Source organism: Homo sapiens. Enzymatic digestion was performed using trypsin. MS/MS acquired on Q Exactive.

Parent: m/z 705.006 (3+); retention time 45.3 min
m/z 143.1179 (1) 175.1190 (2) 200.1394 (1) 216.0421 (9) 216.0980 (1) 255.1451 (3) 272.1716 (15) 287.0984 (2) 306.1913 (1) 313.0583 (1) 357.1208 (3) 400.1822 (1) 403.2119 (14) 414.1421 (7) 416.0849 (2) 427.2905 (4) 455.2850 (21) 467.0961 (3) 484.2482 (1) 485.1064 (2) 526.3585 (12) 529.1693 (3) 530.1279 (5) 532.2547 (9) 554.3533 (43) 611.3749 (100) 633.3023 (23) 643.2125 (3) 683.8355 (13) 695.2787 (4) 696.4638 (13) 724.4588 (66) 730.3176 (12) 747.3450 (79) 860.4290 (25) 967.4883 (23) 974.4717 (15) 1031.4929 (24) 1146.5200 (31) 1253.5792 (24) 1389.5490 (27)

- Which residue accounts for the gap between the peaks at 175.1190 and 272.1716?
  The peaks are 97.0526 apart, matching proline (P) with residue mass 97.0528.

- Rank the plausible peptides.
  [TMT6plex]-PAVGIY[Phospho]NDNINTEMPR 98%

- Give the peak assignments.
  175.1190 is y1, 216.0421 is immonium Y(ph), 216.0980 is int(NT), 255.1451 is y2-NH3, 272.1716 is y2, 357.1208 is int(IY[Phospho]), 403.2119 is y3, 414.1421 is int(GIY[Phospho]), 526.3585 is a4, 532.2547 is y4, 554.3533 is b4, 633.3023 is y5, 730.3176 is y6-NH3, 747.3450 is y6, 860.4290 is y7, 974.4717 is y8, 1253.5792 is b9

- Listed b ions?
  b4 and b9.

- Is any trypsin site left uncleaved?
  None.